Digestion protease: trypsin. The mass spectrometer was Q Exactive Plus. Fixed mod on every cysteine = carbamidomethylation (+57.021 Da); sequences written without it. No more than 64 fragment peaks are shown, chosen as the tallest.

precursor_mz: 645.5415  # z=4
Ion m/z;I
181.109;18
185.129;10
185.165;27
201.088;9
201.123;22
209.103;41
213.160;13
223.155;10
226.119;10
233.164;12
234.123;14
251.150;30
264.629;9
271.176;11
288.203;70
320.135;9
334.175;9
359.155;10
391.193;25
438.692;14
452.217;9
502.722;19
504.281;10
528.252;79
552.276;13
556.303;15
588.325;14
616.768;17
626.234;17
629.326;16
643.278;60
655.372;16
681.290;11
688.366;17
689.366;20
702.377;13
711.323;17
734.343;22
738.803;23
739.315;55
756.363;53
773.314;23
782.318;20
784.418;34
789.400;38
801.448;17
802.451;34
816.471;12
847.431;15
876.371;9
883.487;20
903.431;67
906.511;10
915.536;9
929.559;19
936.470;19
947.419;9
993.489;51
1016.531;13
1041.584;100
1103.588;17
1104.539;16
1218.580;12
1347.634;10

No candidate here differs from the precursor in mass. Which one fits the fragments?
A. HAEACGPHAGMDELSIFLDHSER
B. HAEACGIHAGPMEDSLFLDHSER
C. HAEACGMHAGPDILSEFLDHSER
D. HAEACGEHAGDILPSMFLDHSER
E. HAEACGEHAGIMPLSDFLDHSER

HAEACGIHAGPMEDSLFLDHSER, choice B.

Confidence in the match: 0.99
Peaks accounted for: [(181.109, "a(2)"), (201.088, "AE internal"), (201.123, "SL internal"), (209.103, "b(2)"), (223.155, "IH-CO internal"), (226.119, "AGP internal"), (251.150, "IH internal"), (264.629, "y(4)++"), (320.135, "b(3)-H2O"), (391.193, "y(3)"), (438.692, "b(8)++"), (452.217, "y(7)++"), (502.722, "b(10)++"), (528.252, "y(4)"), (552.276, "y(9)++"), (616.768, "b(12)++"), (626.234, "b(6)"), (643.278, "y(5)"), (681.290, "b(13)++"), (711.323, "a(7)"), (738.803, "b(14)++"), (739.315, "b(7)"), (756.363, "y(6)"), (773.314, "b(15)-H2O++"), (782.318, "b(15)++"), (876.371, "b(8)"), (903.431, "y(7)"), (947.419, "b(9)"), (1218.580, "y(10)")]